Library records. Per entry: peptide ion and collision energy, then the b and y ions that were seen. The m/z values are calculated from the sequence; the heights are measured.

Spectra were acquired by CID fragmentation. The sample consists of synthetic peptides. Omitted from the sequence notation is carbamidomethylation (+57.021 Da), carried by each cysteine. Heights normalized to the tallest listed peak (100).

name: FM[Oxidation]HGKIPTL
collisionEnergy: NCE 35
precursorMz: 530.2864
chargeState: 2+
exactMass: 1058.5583
Ion m/z	Abundance	Annotation
233.150	6.43	y2
245.099	0.24	b4++
286.194	0.39	y5++
295.111	19.30	b2
309.147	1.65	b5++
330.202	50.59	y3
365.689	1.61	b6++
383.235	100.00	y7++
414.215	16.08	b7++
432.170	15.21	b3
443.286	9.34	y4
456.752	14.25	y8++
464.739	36.40	b8++
489.191	17.69	b4
571.381	3.90	y5
617.286	12.26	b5
628.403	24.72	y6
730.370	46.36	b6
765.462	69.68	y7
827.423	1.10	b7
912.497	0.20	y8
928.471	1.70	b8

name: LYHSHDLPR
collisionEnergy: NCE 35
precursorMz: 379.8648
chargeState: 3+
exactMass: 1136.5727
Ion m/z	Abundance	Annotation
175.119	2.44	y1
193.132	0.18	y3++
207.610	0.54	b3++
251.126	1.12	b4++
272.172	10.20	y2
277.155	10.08	b2
319.174	0.03	y5++
319.656	14.05	b5++
362.690	14.83	y6++
385.256	9.01	y3
414.214	4.51	b3
431.220	100.00	y7++
433.711	7.89	b7++
482.238	0.98	b8++
500.283	10.46	y4
501.246	3.69	b4
512.752	22.80	y8++
637.342	4.99	y5
638.305	2.42	b5
724.374	3.00	y6
753.331	0.70	b6
866.416	0.04	b7

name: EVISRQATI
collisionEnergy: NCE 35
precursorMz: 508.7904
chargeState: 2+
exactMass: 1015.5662
Ion m/z	Abundance	Annotation
229.118	23.89	b2
233.150	62.79	y2
293.171	0.13	b5++
294.677	0.26	y5++
304.187	8.33	y3
338.193	1.45	y6++
342.202	11.40	b3
357.201	0.91	b6++
392.719	5.86	b7++
394.735	51.86	y7++
429.234	12.46	b4
432.245	13.45	y4
443.243	100.00	b8++
585.336	9.10	b5
588.346	19.27	y5
675.378	83.59	y6
713.394	10.44	b6
784.431	43.04	b7
788.462	60.74	y7
885.479	19.01	b8
887.531	0.51	y8

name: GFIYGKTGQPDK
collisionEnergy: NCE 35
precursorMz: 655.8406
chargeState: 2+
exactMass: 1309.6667
Ion m/z	Abundance	Annotation
205.097	8.04	b2
262.140	4.48	y2
318.181	26.59	b3
323.164	3.83	y6++
333.684	0.05	b6++
359.193	42.68	y3
384.208	0.09	b7++
387.211	1.75	y7++
415.722	4.38	y8++
476.748	0.11	b9++
481.245	4.71	b4
487.251	1.61	y4
497.254	70.75	y9++
538.266	5.09	b5
544.273	17.43	y5
553.796	66.99	y10++
627.330	9.34	y11++
645.320	38.01	y6
666.361	3.23	b6
767.409	8.98	b7
773.415	18.47	y7
824.430	4.46	b8
830.437	100.00	y8
952.489	41.50	b9
993.500	84.77	y9
1049.542	1.18	b10
1106.584	9.92	y10
1164.568	14.86	b11
1253.652	0.01	y11

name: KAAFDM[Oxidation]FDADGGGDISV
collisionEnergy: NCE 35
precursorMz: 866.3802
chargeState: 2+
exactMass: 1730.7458
Ion m/z	Abundance	Annotation
271.176	0.89	b3
318.202	1.60	y3
418.245	5.06	b4
433.229	0.71	y4
490.251	1.04	y5
507.223	0.89	b9++
533.272	5.80	b5
547.272	1.71	y6
564.737	0.74	b10++
593.248	2.03	b11++
604.294	7.63	y7
621.758	2.82	b12++
650.269	2.87	b13++
680.307	6.36	b6
707.783	100.00	b14++
719.321	16.38	y8
764.325	95.51	b15++
790.358	13.51	y9
807.841	82.47	b16++
827.376	13.29	b7
905.385	5.36	y10
942.403	16.67	b8
1013.440	31.40	b9
1052.453	3.65	y11
1128.467	22.08	b10
1185.488	7.57	b11
1199.489	4.40	y12
1242.510	5.80	b12
1299.531	4.39	b13
1314.515	3.50	y13
1414.558	18.15	b14
1461.584	2.45	y14
1527.642	9.65	b15
1532.621	1.51	y15
1603.658	0.15	y16
1614.674	0.07	b16

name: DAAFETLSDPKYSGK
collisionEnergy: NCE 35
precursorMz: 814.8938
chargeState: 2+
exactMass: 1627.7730
Ion m/z	Abundance	Annotation
258.108	3.03	b3
291.166	3.48	y3
397.706	0.72	y7++
405.177	2.81	b4
441.222	0.26	y8++
454.230	7.26	y4
534.219	4.97	b5
548.288	1.82	y10++
582.325	1.48	y5
588.283	0.61	b11++
612.809	4.29	y11++
635.267	6.83	b6
669.814	0.43	b12++
679.377	100.00	y6
686.343	16.43	y12++
713.330	1.31	b13++
721.862	10.52	y13++
741.841	0.14	b14++
748.351	15.86	b7
757.380	10.24	y14++
794.404	15.33	y7
835.383	4.89	b8
881.436	35.08	y8
950.410	15.43	b9
994.520	19.36	y9
1047.463	0.60	b10
1095.568	28.47	y10
1175.558	1.35	b11
1224.611	15.54	y11
1338.621	6.93	b12
1371.679	3.40	y12
1425.653	3.08	b13
1442.716	0.50	y13
1482.675	1.25	b14